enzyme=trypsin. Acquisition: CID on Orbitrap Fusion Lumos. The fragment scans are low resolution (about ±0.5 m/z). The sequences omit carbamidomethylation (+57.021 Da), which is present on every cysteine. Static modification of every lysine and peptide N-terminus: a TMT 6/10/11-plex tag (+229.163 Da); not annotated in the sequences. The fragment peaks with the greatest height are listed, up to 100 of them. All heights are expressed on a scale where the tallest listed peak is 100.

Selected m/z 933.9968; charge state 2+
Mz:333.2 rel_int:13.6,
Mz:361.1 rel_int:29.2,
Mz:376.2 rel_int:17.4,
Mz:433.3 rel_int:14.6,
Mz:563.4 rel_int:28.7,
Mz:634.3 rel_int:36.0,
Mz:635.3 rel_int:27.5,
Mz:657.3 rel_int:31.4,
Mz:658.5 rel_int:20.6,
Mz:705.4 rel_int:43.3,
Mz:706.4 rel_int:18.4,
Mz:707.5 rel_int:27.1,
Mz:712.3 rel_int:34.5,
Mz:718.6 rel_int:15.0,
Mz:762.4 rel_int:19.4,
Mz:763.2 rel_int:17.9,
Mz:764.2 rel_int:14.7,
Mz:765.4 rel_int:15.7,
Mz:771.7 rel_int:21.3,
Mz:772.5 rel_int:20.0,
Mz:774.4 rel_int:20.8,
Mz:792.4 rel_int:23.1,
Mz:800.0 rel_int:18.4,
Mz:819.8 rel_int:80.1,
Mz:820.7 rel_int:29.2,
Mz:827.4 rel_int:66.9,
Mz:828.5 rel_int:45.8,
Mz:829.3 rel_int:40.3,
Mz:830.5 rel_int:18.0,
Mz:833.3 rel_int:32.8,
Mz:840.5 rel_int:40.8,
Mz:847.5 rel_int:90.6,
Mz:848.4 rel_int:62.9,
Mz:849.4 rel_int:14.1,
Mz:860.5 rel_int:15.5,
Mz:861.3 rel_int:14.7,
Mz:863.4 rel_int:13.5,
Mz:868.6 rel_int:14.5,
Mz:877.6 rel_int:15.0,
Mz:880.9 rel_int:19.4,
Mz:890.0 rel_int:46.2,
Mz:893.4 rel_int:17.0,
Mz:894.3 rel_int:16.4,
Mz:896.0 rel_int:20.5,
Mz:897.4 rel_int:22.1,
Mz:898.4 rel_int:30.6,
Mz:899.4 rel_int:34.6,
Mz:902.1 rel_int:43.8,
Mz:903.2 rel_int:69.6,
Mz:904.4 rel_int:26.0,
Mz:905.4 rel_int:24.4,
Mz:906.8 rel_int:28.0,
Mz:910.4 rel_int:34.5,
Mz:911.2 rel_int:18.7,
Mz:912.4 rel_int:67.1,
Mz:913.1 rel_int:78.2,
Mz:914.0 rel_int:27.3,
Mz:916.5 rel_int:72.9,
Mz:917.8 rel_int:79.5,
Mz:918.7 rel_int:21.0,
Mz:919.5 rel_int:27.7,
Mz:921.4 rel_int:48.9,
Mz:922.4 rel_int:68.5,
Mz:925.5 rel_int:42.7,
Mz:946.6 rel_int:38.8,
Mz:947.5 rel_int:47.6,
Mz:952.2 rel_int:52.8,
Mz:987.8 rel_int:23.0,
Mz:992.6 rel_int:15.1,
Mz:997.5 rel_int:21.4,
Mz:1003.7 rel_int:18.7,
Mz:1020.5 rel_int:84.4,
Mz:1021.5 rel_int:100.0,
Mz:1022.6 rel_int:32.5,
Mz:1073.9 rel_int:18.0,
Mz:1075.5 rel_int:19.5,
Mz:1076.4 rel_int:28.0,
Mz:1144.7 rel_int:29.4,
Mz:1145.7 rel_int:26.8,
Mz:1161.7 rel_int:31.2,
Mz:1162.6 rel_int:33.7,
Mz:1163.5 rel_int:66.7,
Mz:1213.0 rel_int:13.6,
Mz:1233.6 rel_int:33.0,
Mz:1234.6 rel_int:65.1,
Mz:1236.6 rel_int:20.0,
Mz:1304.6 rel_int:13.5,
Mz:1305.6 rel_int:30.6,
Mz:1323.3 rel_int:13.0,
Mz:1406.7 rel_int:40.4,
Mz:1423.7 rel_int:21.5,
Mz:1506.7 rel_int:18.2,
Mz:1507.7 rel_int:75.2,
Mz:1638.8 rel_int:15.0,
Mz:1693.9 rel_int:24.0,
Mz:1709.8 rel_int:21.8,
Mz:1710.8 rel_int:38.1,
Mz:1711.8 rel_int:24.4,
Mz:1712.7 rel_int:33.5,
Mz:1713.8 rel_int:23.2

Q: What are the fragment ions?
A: y7 (847.5), y8 +V (946.6), y9 +E (1075.5), y10 +S (1162.6), y11 +A (1233.6), y12 +A (1304.6), y14 +TT (1506.7), b1 +M (361.1), b3 +TT (563.4), b4 +A (634.3), b5 +A (705.4), b6 +S (792.4), b7 +E (921.4), b8 +V (1020.5), y10-H2O (1144.7), b6-H2O (774.4), a1 (333.2), b5 13C (706.4), y7 13C (848.4), y10-H2O 13C (1145.7)

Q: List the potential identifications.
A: MTTAASEVPSFLVER
Confidence in the match: very high, 99%
Runners-up: none

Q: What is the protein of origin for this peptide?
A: Tectonic-like complex member MKS1 (MKS1, Q9NXB0), residues 144 to 158.

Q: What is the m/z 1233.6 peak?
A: That's y11 at m/z 1233.6, in other words the last 11 residues (ASEVPSFLVER), charge 1+.

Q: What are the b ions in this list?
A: b1, b3, b4, b5, b6, b7 and b8.

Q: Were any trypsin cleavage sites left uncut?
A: It has none.